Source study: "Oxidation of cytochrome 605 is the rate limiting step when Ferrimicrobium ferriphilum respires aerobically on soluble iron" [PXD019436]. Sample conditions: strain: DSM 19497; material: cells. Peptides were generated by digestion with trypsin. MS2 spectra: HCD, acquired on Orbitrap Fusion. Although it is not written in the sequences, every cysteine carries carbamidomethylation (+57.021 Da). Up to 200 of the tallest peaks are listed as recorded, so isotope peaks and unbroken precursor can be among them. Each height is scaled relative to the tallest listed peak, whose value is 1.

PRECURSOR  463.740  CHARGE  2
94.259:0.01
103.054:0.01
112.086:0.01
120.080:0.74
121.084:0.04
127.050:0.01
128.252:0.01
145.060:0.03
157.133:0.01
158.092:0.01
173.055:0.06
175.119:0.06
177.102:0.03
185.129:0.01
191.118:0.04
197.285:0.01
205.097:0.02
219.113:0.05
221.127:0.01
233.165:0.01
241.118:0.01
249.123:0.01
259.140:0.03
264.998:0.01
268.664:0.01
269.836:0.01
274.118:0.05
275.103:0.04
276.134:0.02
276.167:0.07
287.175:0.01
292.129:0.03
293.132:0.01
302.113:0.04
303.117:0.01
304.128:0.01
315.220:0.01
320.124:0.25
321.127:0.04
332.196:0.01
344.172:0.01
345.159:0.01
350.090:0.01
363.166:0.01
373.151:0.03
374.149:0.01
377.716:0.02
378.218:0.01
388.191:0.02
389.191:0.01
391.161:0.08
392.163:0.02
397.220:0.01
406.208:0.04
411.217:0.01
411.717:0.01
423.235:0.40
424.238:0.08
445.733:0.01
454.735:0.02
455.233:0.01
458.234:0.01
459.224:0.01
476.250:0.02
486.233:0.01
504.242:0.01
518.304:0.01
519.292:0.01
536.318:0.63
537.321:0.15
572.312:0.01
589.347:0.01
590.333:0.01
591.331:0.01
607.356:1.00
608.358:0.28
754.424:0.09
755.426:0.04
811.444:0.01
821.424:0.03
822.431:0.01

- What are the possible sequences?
  * DGFALFTR (prob. 99%)

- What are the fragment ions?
  m/z 112.086: R-NH3 immonium
m/z 120.080: F immonium
m/z 121.084: F immonium M+1
m/z 145.060: a(2)
m/z 157.133: internal-AL-CO
m/z 158.092: y(1)-NH3
m/z 173.055: b(2)
m/z 175.119: y(1)
m/z 177.102: internal-GF-CO
m/z 185.129: internal-AL
m/z 191.118: internal-FA-CO
m/z 205.097: internal-GF
m/z 219.113: internal-FA
m/z 221.127: internal-FT-CO
m/z 249.123: internal-FT
m/z 259.140: y(2)-NH3
m/z 268.664: y(4)++
m/z 276.134: internal-GFA
m/z 276.167: y(2)
m/z 292.129: a(3)
m/z 293.132: a(3) M+1
m/z 302.113: b(3)-H2O
m/z 303.117: b(3)-H2O M+1
m/z 320.124: b(3)
m/z 321.127: b(3) M+1
m/z 332.196: internal-FAL
m/z 363.166: a(4)
m/z 373.151: b(4)-H2O
m/z 377.716: y(6)++
m/z 378.218: y(6)++ M+1
m/z 391.161: b(4)
m/z 392.163: b(4) M+1
m/z 397.220: y(7)-H2O++
m/z 406.208: y(3)-NH3
m/z 423.235: y(3)
m/z 424.238: y(3) M+1
m/z 454.735: precursor-H2O++
m/z 455.233: precursor-H2O++ M+1
m/z 476.250: a(5)
m/z 486.233: b(5)-H2O
m/z 504.242: b(5)
m/z 518.304: y(4)-H2O
m/z 519.292: y(4)-NH3
m/z 536.318: y(4)
m/z 537.321: y(4) M+1
m/z 589.347: y(5)-H2O
m/z 590.333: y(5)-NH3
m/z 607.356: y(5)
m/z 608.358: y(5) M+1
m/z 754.424: y(6)
m/z 755.426: y(6) M+1
m/z 811.444: y(7)

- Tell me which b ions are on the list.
  b2, b3, b4 and b5.

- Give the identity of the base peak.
  The signal at m/z 607.356 is annotated y(5): the last 5 residues (ALFTR), charge 1+.

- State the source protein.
  Ycf48-like protein (FEAC_01790, A0A0D8FZ06), residues 165 to 172.